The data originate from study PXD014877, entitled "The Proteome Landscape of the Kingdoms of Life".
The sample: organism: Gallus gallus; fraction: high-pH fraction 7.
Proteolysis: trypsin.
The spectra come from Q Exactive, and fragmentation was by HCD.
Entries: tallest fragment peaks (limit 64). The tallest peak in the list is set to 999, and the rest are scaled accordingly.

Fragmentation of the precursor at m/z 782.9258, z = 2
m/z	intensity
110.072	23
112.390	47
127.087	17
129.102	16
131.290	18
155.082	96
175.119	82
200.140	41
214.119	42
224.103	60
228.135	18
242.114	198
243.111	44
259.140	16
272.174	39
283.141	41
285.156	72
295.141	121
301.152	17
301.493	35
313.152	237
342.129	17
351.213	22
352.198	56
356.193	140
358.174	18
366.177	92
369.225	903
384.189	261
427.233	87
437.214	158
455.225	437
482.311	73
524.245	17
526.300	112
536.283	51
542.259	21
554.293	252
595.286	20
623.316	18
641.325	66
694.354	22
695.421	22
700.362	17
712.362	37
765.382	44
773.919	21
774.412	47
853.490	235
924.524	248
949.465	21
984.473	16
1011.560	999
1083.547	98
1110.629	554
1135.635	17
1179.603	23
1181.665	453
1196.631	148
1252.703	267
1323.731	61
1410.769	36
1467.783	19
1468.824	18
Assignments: a_2 = 127.087; b_2 = 155.082; y_1 = 175.119; a_3 = 214.119; b_3-18 = 224.103; b_3 = 242.114; y_2 = 272.174; internal-SNV-18 = 283.141; a_4 = 285.156; b_4-18 = 295.141; internal-SNV = 301.152; b_4 = 313.152; y_3-18 = 351.213; y_3-17 = 352.198; a_5 = 356.193; b_5-18 = 366.177; y_3 = 369.225; b_5 = 384.189; a_6 = 427.233; b_6-18 = 437.214; b_6 = 455.225; y_4 = 482.311; a_7 = 526.300; b_7-18 = 536.283; b_7 = 554.293; b_8-18 = 623.316; b_8 = 641.325; b_9-18 = 694.354; y_6 = 695.421; b_9 = 712.362; precursor-18^2 = 773.919; precursor-17^2 = 774.412; y_8 = 853.490; y_9 = 924.524; b_12 = 984.473; y_10 = 1011.560; b_13 = 1083.547; y_11 = 1110.629; b_14-17 = 1179.603; y_12 = 1181.665; b_14 = 1196.631; y_13 = 1252.703; y_14 = 1323.731; y_15 = 1410.769; y_16 = 1467.783
Likeliest peptide: PGSAAAVSAASNVIPPR [almost certain, 99%]
Modified residues: none; Theoretical neutral mass: 1563.8369 Da; Intensity explained: 94%; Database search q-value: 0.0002; Order not fixed by the main ion series: A10-S11